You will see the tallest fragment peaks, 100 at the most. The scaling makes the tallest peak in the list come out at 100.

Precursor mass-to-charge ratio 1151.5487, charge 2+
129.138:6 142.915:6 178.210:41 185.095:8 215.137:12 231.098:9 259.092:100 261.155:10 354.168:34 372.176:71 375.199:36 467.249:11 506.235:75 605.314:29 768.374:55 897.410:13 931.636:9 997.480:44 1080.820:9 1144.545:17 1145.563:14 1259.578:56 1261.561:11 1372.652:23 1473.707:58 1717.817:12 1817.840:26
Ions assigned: a2 (231.098); b2 (259.092); y2 (261.155); b3-H2O (354.168); b3 (372.176); y3 (375.199); b4-H2O (467.249); y4 (506.235); y5 (605.314); y6 (768.374); y8 (997.480); y9 (1144.545); y10 (1259.578); y11 (1372.652); y12 (1473.707); y15 (1817.840)
ID: EELLTNETLDFTQYVMNNK, 99%
Mods: none; Error: -0.3 ppm; Explained intensity: 82%

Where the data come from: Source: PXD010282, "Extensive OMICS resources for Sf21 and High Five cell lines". Species listed for the study: Spodoptera frugiperda and Trichoplusia ni. Recorded for this sample: strain: High Five; material: cells; extract: tryptic peptides, high pH reversed-phase prefractionated; method: MaxQuant Andromeda peak list, HCD FTMS. The digestion used trypsin. Multiply charged fragments may be listed at their singly charged m/z, since the data were charge-deconvoluted.